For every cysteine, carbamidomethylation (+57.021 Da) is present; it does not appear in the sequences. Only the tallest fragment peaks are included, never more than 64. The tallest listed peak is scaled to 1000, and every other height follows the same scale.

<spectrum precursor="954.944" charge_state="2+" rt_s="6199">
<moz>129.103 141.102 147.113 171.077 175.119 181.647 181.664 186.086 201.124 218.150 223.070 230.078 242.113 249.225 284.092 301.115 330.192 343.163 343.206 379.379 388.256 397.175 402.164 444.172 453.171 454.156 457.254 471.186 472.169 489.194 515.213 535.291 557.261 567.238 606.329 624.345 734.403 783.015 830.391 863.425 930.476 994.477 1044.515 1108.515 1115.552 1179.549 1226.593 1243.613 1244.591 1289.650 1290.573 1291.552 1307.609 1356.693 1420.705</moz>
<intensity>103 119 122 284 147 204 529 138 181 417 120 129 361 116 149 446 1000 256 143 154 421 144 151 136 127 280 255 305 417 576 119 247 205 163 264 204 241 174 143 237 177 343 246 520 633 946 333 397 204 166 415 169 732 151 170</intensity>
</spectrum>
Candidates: {"STANDIQANMEQAM(ox)GIAK": "confident, 99%"}
Modifications: oxidation on M14 | Formula: C76H129N23O30S2 | Calculated monoisotopic mass: 1907.8717 Da | Intensity explained: 63% | Bonds covered: 11 of 17 | Species: Mycobacterium tuberculosis | Neutral mass: 1907.873 Da | Residues the ladder does not order: S1-D5, E11-Q12, G15-I16
Assignments: [(129.103, "y1-H2O"), (147.113, "y1"), (171.077, "b2-H2O"), (186.086, "internal AN"), (201.124, "y2-NH3"), (218.150, "y2"), (230.078, "internal ND"), (242.113, "b3-H2O"), (301.115, "internal AND"), (343.163, "internal NDI"), (388.256, "y4"), (402.164, "internal TAND"), (471.186, "b5-H2O"), (472.169, "b5-NH3"), (489.194, "b5"), (535.291, "y5"), (606.329, "y6"), (863.425, "y8"), (930.476, "y9-CH4SO"), (994.477, "y9"), (1044.515, "y10-CH4SO"), (1108.515, "y10"), (1115.552, "y11-CH4SO"), (1179.549, "y11"), (1243.613, "y12-CH4SO"), (1290.573, "y12-NH3"), (1307.609, "y12"), (1356.693, "y13-CH4SO"), (1420.705, "y13")]

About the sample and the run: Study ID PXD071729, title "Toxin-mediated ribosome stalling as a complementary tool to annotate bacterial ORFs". Source species: Mycobacterium tuberculosis H37Rv. Digestion: trypsin. The instrument used was Orbitrap Eclipse.